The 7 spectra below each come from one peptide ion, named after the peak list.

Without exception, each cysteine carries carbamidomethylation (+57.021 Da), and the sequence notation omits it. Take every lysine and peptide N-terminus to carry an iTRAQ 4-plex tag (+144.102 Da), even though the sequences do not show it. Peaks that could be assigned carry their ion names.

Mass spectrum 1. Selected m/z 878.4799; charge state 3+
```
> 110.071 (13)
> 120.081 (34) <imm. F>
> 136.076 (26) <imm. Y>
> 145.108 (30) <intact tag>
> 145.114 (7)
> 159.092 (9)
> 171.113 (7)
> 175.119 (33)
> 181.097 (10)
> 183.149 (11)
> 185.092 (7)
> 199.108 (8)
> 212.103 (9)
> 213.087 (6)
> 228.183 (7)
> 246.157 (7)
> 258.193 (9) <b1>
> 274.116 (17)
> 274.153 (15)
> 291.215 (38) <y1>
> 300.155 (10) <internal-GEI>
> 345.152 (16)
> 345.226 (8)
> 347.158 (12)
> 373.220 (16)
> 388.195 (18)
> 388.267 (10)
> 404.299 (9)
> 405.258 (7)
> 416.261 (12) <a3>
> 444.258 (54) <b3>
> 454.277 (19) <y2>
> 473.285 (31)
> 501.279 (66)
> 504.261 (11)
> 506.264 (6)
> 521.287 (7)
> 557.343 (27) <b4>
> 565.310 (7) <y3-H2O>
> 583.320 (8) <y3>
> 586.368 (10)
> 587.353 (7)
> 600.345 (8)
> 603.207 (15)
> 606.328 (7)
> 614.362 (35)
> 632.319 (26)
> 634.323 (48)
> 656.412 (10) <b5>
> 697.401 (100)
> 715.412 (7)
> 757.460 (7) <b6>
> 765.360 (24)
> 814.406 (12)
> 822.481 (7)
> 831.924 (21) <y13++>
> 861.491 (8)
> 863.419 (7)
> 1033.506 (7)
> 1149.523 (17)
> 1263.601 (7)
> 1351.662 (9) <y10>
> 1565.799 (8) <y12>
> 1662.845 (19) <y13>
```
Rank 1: LGEIVTTIPTIGFNVETVEYK plus a sodium ion in place of a proton (+21.982 Da), site not determined
Confidence: fairly confident, 90%

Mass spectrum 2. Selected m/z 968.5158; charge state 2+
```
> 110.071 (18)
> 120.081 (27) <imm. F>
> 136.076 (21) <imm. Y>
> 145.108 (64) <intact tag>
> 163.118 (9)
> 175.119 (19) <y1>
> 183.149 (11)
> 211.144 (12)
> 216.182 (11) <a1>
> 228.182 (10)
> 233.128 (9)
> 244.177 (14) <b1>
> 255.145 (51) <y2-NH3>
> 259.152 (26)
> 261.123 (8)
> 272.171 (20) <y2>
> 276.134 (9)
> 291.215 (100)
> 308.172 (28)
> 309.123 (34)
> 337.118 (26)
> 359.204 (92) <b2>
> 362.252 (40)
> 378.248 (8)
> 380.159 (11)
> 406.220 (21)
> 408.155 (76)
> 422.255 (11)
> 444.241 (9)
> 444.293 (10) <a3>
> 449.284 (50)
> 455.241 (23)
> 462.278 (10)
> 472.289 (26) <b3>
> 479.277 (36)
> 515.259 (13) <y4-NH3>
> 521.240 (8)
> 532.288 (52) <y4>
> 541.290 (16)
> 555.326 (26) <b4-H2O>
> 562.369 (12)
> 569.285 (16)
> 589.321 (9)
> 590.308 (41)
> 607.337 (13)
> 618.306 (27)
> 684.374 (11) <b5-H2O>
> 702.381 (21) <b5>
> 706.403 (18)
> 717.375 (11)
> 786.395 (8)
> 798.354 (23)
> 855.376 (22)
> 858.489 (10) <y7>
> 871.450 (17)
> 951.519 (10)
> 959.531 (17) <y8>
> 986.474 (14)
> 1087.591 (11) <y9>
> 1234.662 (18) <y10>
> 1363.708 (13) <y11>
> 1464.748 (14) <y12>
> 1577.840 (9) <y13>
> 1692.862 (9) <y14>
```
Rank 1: VDLTEFQTNLVPYPR
Confidence: confident, 99%

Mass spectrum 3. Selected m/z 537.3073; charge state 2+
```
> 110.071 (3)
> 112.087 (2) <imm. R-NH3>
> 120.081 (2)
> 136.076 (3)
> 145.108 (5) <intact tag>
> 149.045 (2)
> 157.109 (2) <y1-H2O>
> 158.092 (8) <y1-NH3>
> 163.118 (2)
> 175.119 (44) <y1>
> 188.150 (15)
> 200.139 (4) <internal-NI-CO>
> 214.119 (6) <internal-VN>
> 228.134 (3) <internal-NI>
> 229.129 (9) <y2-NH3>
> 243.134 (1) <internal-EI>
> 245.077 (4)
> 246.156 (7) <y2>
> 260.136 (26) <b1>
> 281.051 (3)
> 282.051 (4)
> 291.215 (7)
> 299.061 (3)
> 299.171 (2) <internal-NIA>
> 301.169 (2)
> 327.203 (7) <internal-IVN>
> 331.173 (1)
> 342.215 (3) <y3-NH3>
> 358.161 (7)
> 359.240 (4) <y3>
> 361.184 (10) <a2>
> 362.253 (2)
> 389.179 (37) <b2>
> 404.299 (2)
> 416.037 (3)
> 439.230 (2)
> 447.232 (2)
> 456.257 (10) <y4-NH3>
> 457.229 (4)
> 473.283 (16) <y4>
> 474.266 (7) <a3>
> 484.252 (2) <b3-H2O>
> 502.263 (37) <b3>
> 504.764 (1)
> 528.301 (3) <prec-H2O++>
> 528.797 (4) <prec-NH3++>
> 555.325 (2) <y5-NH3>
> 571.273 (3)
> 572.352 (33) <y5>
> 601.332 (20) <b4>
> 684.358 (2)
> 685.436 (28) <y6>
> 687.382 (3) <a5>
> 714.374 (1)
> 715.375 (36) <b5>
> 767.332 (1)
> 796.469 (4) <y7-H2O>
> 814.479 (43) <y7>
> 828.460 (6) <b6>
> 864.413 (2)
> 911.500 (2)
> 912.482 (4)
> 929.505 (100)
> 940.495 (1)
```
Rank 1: DEIVNIAR
Confidence: confident, 99%

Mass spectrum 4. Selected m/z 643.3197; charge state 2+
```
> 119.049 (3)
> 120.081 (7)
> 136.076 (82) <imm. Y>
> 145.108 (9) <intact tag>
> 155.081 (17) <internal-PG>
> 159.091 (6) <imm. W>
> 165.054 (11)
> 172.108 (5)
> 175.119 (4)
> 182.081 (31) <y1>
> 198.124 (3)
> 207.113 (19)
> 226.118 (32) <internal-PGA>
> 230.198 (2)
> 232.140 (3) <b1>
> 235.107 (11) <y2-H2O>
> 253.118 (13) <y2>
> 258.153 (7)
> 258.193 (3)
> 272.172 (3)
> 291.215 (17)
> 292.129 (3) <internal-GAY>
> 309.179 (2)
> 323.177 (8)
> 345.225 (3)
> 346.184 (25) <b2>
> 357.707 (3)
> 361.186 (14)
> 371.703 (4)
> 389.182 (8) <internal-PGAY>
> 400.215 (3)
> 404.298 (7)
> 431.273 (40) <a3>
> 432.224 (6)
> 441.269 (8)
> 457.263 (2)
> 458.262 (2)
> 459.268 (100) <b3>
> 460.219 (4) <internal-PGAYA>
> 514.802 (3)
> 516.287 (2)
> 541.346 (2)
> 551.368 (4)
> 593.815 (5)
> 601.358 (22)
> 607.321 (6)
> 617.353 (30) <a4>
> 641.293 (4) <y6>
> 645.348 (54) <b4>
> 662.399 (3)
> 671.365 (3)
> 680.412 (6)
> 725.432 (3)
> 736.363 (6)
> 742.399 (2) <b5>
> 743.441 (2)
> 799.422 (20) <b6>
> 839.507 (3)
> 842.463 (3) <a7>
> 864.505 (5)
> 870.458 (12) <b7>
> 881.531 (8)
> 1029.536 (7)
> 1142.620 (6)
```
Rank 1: SNLWPGAYAY
Confidence: confident, 99%

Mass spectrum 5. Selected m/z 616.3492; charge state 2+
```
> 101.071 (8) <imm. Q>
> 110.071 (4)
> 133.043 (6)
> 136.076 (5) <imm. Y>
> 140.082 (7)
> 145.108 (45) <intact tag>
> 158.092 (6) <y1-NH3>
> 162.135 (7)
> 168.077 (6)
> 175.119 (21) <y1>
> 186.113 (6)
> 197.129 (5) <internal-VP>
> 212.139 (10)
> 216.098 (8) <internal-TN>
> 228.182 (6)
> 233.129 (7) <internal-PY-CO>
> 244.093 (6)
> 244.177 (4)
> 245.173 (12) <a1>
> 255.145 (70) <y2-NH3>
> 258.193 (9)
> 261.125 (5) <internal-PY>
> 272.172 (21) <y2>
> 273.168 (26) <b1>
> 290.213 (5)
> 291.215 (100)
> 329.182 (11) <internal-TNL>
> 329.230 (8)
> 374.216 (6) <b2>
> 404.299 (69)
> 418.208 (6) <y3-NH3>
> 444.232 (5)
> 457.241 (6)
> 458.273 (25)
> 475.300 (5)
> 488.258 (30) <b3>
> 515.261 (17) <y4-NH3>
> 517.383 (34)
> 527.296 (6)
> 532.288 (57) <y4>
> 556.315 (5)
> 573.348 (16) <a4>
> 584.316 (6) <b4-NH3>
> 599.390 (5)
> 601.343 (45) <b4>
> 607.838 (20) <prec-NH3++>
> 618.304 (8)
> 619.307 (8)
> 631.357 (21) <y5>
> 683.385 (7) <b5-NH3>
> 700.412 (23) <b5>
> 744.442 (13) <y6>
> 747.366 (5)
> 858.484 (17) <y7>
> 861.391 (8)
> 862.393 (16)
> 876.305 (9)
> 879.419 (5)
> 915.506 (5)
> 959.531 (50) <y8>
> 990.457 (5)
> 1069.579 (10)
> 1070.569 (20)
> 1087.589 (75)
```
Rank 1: QTNLVPYPR
Confidence: confident, 99%

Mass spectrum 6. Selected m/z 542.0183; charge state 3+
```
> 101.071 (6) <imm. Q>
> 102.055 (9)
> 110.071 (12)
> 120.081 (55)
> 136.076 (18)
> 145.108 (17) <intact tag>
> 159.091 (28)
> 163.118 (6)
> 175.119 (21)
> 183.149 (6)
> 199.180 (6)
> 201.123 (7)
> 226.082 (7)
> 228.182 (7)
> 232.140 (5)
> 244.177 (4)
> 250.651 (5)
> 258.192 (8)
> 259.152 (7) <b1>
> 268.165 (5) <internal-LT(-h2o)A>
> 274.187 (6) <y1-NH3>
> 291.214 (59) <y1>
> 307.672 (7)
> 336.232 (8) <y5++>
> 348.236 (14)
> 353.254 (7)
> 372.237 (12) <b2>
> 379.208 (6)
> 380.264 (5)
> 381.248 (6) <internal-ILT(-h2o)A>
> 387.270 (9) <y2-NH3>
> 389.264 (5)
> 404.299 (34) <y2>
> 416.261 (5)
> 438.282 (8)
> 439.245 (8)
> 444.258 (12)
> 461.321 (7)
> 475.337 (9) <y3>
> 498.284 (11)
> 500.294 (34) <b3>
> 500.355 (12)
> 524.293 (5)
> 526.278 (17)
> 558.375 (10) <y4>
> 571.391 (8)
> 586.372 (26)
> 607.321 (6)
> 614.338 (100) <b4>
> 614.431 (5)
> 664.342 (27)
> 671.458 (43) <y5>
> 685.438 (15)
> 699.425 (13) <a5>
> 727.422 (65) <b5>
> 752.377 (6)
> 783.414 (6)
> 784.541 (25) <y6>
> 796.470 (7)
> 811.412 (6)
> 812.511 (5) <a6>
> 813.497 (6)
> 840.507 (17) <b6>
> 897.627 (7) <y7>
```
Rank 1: NLQNLLILT(-h2o)AIK
Confidence: fairly confident, 90%

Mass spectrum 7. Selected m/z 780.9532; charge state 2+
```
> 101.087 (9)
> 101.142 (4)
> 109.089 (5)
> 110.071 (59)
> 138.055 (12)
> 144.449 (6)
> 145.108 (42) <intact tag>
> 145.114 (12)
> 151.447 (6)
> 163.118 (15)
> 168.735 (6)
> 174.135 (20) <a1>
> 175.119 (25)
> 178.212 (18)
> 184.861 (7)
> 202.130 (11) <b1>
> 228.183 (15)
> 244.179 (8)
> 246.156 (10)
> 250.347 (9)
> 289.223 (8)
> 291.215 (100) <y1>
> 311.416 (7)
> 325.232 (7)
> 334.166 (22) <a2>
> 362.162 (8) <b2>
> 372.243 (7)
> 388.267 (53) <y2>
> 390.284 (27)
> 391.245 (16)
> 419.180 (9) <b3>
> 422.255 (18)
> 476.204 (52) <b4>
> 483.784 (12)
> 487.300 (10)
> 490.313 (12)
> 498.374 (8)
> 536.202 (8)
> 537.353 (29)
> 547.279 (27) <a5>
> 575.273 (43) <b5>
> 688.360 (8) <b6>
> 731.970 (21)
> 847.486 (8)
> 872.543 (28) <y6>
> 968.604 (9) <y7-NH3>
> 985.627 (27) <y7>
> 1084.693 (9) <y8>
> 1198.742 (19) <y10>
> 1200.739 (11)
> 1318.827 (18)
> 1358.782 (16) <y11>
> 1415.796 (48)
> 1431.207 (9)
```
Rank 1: GCGGVITLNRPK with an M+1 precursor
Confidence: confident, 99%

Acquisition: The material is from Mus musculus. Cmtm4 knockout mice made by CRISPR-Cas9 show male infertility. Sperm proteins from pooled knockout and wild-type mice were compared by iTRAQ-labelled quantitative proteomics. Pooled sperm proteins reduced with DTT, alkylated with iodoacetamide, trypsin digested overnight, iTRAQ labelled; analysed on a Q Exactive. Experimental condition: material: sperm; itraq mix: Cmtm4 knockout and wild type. Enzymatic digestion was performed using trypsin. Instrument: Q Exactive.